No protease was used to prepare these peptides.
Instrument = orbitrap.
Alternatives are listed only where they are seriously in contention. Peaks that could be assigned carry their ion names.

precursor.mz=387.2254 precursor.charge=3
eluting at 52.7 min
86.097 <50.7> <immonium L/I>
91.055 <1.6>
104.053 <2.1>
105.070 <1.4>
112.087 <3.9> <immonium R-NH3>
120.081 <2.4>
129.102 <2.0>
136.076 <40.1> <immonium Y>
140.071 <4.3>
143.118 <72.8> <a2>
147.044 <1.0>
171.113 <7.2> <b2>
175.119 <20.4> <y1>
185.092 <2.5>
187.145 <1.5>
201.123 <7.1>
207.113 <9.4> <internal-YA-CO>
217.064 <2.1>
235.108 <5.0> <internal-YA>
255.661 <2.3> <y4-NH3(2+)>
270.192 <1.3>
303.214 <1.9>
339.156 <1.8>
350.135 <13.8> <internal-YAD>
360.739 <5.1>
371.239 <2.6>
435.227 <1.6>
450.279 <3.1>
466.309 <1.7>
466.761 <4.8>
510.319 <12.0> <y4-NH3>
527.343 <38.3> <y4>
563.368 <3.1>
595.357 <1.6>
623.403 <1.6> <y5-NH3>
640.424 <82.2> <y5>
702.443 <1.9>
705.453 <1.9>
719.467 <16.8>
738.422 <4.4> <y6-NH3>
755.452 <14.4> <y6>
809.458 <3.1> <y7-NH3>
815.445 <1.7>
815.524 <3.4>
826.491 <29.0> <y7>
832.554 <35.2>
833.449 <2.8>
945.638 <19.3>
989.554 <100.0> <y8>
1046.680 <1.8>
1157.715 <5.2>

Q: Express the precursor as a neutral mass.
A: Take the m/z, subtract 1.00728, multiply what remains by 3, and you get 1158.654 Da.

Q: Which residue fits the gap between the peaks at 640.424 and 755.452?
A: The distance between the peaks is 115.028, which fits the residue mass of aspartate (D), 115.027.

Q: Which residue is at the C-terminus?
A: R, that is, arginine.

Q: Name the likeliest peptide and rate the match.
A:
  GIYADIPVRR, very strong, 99%

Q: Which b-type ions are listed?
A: b2.

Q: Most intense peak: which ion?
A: The peak at m/z 989.554 is assigned to y8, which represents the last 8 residues (YADIPVRR), charge 1+.